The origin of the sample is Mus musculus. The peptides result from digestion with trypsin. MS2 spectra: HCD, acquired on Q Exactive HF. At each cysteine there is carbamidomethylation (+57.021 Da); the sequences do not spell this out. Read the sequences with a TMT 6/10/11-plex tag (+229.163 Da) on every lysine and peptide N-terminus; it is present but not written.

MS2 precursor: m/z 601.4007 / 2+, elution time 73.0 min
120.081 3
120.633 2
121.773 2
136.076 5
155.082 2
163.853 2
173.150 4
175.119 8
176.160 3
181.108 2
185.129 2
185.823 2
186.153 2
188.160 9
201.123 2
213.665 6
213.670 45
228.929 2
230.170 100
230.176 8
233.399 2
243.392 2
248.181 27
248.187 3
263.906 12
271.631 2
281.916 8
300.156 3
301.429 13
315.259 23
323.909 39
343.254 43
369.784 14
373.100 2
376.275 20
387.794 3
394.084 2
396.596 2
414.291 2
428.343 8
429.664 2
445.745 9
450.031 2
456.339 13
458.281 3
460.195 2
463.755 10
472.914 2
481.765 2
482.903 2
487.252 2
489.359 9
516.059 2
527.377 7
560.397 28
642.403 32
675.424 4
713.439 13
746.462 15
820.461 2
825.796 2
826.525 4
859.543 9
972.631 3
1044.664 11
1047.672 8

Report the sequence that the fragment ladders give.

The precursor is at m/z 601.4007, its charge is 2+, and its neutral mass is 1200.787 Da.

Starting from water plus a proton (19.018), the y series reads from the C-terminus:
y1 376.275: +357.257 = K(+229.16)
y2 489.359: +113.084 = L/I
y3 560.397: +71.038 = A
y4 675.424: +115.027 = D
y5 746.462: +71.038 = A
y6 859.543: +113.081 = L/I
Last y ion to whole peptide (MH+): 342.25 = L/I with the terminal +229.16

b ladder (N-terminus first), start = proton (1.007):
b1 343.254: +342.247 = L/I with the terminal +229.16
b2 456.339: +113.085 = L/I
b3 527.377: +71.038 = A
b4 642.403: +115.026 = D
b5 713.439: +71.036 = A
b6 826.525: +113.086 = L/I
Last b ion to whole peptide (MH+, less water): 357.26 = K(+229.16)

Peptide: LIADALK | calculated mass: 1200.785 Da. The masses do not tell L from I, so that choice is not read from the ladders.

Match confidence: very strong, 99%
Matched peaks:
- 230.17: tag ion
- 300.16: internal IAD
- 315.26: a1
- 343.25: b1
- 376.28: y1
- 428.34: a2
- 456.34: b2
- 489.36: y2
- 527.38: b3
- 560.40: y3
- 642.40: b4
- 675.42: y4
- 713.44: b5
- 746.46: y5
- 826.53: b6
- 859.54: y6